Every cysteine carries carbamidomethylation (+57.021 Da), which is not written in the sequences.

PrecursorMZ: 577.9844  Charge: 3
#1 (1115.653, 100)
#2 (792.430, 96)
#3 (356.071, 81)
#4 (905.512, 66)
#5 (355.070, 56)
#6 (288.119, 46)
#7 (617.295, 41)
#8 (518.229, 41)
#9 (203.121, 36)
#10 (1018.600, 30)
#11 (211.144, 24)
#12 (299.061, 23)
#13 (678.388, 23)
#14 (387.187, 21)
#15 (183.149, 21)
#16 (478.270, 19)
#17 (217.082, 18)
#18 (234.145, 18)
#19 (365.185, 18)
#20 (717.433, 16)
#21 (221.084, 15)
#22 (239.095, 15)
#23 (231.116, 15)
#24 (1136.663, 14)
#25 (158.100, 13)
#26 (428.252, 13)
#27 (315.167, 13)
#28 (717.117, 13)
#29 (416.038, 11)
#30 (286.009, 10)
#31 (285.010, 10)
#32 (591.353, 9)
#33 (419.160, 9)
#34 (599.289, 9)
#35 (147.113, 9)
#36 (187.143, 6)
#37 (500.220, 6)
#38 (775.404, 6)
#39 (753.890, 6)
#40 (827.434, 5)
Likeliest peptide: MVSEAVPLINSLLMSK
Estimated confidence: 0.99
Molecular formula: C76H134N18O23S2 | Theoretical neutral mass: 1730.9311 Da | Error: +0.2 ppm | Explained intensity: 70% | Bonds covered: 12 of 15 | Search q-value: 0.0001 | Protein's organism: Trichoplusia ni | Observed mass: 1730.931 Da
Fragment matches:
147.11	y1
234.15	y2
365.19	y3
478.27	y4
591.35	y5
678.39	y6
792.43	y7
905.51	y8
1018.60	y9
1115.65	y10
231.12	b2
518.23	b5
617.30	b6
827.43	b8
775.40	y7-NH3
500.22	b5-H2O
599.29	b6-H2O
203.12	a2
183.15	internal-PL-CO
211.14	internal-PL
217.08	internal-SE
288.12	internal-SEA
315.17	internal-INS
387.19	internal-VSEA
428.25	internal-LINS

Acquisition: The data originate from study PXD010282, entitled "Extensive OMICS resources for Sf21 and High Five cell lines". Species in the dataset: Spodoptera frugiperda and Trichoplusia ni. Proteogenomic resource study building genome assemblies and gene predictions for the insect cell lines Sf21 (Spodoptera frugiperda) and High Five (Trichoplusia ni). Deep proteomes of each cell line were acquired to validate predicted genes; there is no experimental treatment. The sample: strain: High Five; material: cells; extract: tryptic peptides, high pH reversed-phase prefractionated; method: MaxQuant Andromeda peak list, HCD FTMS. The sample was digested using trypsin. These are deconvoluted peaks, so an ion of higher charge, the precursor included, can appear at its 1+ m/z.